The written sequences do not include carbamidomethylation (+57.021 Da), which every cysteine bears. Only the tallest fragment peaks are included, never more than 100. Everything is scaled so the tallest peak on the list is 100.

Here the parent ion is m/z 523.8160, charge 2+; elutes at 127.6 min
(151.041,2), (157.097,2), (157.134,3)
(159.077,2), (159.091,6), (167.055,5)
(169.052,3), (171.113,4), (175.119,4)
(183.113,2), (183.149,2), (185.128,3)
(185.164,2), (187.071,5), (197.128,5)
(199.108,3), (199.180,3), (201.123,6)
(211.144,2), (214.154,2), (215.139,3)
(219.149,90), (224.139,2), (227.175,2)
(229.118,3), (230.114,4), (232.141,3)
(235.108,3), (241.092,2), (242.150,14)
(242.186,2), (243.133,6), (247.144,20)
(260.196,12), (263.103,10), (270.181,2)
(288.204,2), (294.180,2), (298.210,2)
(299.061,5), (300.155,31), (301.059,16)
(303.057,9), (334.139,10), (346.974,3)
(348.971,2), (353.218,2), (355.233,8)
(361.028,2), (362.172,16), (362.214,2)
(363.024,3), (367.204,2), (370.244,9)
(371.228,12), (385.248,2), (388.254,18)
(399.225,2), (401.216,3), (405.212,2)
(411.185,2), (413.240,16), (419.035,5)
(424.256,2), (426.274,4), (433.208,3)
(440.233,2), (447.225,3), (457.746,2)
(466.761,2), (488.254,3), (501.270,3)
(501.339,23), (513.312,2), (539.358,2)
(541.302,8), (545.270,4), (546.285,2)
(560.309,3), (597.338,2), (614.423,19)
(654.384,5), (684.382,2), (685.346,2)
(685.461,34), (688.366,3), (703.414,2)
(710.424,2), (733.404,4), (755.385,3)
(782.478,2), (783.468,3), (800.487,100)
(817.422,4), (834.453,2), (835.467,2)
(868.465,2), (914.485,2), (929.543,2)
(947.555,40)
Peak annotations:
157.134,int AL-CO
159.077,int DA-CO
185.128,int AL
187.071,int DA
199.180,int LL-CO
214.154,int LQ-CO
219.149,a2
227.175,int LL
235.108,int FD-CO
242.150,int LQ
242.186,y2-H2O
247.144,b2
260.196,y2
263.103,int FD
298.210,int ALL
300.155,int DAL
334.139,int FDA
355.233,int LLQ
362.172,b3
370.244,y3-H2O
371.228,y3-NH3
388.254,y3
405.212,a4
413.240,int DALL
426.274,int ALLQ
433.208,b4
447.225,int FDAL
501.339,y4
614.423,y5
685.461,y6
782.478,y7-H2O
783.468,y7-NH3
800.487,y7
929.543,y8-H2O
947.555,y8
Peptide: VFDALLQLK
Est. probability: 99%
Next best: none close
PTMs: none; Cleavages seen: 7 of 8; Termini: one end was not made by the enzyme; Residues whose order the peaks leave open: L8-K9

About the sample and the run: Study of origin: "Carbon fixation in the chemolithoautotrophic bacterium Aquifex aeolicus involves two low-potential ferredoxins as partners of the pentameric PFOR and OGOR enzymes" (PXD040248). The sample was obtained from Aquifex aeolicus. Experimental condition: strain: VF5; material: cells; medium: SME mineral medium with thiosulfate under H2/CO2; time: late exponential phase; extract: total protein extract (5% SDS), S-Trap digestion. Digested with trypsin. Instrument: Q Exactive, HCD.